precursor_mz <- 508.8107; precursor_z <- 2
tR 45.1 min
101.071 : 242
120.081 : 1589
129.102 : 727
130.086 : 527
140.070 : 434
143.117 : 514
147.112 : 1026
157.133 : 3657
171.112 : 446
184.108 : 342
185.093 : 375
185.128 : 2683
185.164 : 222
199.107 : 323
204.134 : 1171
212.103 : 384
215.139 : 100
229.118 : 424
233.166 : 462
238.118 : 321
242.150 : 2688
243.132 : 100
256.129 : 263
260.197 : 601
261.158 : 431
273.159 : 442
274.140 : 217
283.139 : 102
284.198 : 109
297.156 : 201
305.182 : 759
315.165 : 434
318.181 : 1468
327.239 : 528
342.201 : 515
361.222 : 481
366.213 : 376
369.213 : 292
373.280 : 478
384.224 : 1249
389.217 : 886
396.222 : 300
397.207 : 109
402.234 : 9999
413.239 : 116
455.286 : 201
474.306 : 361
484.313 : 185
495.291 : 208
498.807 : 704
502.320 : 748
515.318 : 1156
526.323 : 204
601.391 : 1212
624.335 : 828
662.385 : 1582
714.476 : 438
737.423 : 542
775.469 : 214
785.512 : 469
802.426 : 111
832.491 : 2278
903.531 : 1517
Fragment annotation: 147.112 [y1 +K], 204.134 [y2 +G], 305.182 [y3 +T], 402.234 [y4 +P], 515.318 [y5 +I], 662.385 [y6 +F], 775.469 [y7 +L], 832.491 [y8 +G], 903.531 [y9 +A], 185.128 [b2 +IA], 242.150 [b3 +G], 129.102 [y1-H2O], 130.086 [y1-NH3], 384.224 [y4-H2O], 157.133 [a2], 143.117 [int GL-CO], 171.112 [int GL], 199.107 [int PT], 233.166 [int LF-CO], 238.118 [int PTG-H2O], 256.129 [int PTG], 261.158 [int LF], 318.181 [int GLF], 369.213 [int IPTG], 389.217 [int AGLF], 120.081 [immonium F]
Call: IAGLFIPTGK
Assignment confidence: almost certain
Modifications: none | Formula: C49H81N11O12 | Calculated mass: 1015.6066 Da | Error: +0.2 ppm | Explained intensity: 73% | From protein: Flagellar protein FliL (fliL, Q18D03) | Species: Clostridioides difficile | Residues whose order the peaks leave open: none

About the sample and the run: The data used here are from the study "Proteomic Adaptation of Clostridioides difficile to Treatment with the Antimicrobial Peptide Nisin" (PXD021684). Species sampled: Clostridioides difficile 630. Sonication lysis, membrane enrichment by ultracentrifugation with high-salt/carbonate washes, cytosolic supernatant; SDS-PAGE, lanes cut into slices, in-gel trypsin digestion; nanoLC C18 80 min gradient; cytosol on LTQ Orbitrap XL top5, membrane on Q Exactive top10. The sample: strain: 630Δerm; genotype: wild type; material: cells; medium: brain heart infusion; treatment: none (control, before nisin); time: 0 min; extract: membrane fraction; method: Q Exactive, top10 DDA. Proteolysis: trypsin. Fragmentation type: HCD.